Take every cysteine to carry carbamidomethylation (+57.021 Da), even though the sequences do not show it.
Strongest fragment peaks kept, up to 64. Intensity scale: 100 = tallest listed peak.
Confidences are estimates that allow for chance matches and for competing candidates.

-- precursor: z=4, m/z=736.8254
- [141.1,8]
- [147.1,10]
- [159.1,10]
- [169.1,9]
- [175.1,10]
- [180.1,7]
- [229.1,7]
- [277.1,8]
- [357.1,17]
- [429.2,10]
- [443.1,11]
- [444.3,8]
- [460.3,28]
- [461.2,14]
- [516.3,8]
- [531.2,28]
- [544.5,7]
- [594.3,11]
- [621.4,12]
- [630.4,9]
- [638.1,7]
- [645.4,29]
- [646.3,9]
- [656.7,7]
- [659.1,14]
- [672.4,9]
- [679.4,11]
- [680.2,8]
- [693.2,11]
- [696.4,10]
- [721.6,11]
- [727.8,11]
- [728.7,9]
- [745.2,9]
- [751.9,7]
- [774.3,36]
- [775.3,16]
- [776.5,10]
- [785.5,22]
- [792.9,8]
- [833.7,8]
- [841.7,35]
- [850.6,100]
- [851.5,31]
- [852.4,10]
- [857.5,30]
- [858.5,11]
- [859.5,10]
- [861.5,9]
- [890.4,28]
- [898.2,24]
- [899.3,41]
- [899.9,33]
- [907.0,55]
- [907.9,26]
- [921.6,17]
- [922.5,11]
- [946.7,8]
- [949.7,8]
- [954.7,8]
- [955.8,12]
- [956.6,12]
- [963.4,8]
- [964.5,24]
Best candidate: EREEDDRLS[+79.9663]EDDLDLLM[+15.9949]ENAGVER, probability 0.99
Modifications: phosphorylation on S9 and oxidation on M17; Molecular formula: C114H187N34O53PS; Calculated mass: 2943.2441 Da; Error: +9.6 ppm; Matched intensity: 47%; Cleavages seen: 11 of 23; From protein: Transcription elongation factor SPT6 (SPT6, P23615); Taxon: Saccharomyces cerevisiae; Precursor neutral mass: 2943.272 Da
Ions assigned: 175.1: y1, 460.3: y4, 531.2: y5, 645.4: y6, 921.6: y8, 659.1: b5, 727.8: b11(2+), 785.5: b12(2+), 841.7: b13(2+), 899.3: b14(2+), 955.8: b15(2+), 621.4: b10-H3PO4(2+), 792.9: b13-H3PO4(2+), 850.6: b14-H3PO4(2+), 907.0: b15-H3PO4(2+), 963.4: b16-H3PO4(2+), 516.3: a4, 774.3: y7 or b6, 646.3: y6 M+1, 922.5: y8 M+1

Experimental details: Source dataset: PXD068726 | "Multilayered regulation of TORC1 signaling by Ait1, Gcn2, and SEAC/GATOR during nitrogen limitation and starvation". Organism(s): Saccharomyces cerevisiae. Enzymatic digestion was performed using trypsin. Instrument of acquisition: Orbitrap Fusion Lumos. Fragment m/z values are accurate only to about 0.5.